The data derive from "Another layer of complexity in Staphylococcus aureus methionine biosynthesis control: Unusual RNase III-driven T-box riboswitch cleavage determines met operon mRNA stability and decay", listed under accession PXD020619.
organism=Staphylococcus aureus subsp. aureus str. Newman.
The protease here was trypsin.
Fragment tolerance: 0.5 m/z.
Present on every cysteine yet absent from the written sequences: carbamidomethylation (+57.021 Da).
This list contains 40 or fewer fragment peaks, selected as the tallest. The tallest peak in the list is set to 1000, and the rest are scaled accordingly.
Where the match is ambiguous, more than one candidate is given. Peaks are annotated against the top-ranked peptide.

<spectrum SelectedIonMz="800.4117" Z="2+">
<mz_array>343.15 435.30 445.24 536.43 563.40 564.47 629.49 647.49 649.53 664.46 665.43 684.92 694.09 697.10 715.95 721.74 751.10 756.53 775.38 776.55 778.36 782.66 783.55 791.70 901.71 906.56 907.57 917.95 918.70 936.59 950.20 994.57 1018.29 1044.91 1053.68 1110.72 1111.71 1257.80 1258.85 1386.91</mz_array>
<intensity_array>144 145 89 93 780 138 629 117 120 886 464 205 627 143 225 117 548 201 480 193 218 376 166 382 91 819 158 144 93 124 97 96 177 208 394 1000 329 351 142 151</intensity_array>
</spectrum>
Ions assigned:
563.40: y4
664.46: y5
906.56: y7
1053.68: y8
1110.72: y9
1257.80: y10
629.49: y10++
1386.91: y11
694.09: y11++
751.10: y12++
343.15: b3
936.59: b8
647.49: y5-NH3
684.92: y11-H2O++
791.70: p-H2O++
564.47: y4 isotope
665.43: y5 isotope
907.57: y7 isotope
1111.71: y9 isotope
1258.85: y10 isotope
Suggested sequence: VNEFGFIETPYRK
Reliability: secure
Modified residues: none
Formula: C75H110N18O21
Precursor mass error: -0.3 ppm
Cleavages seen: 8 of 12
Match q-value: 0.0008
Taxon: Staphylococcus aureus
Observed mass: 1598.809 Da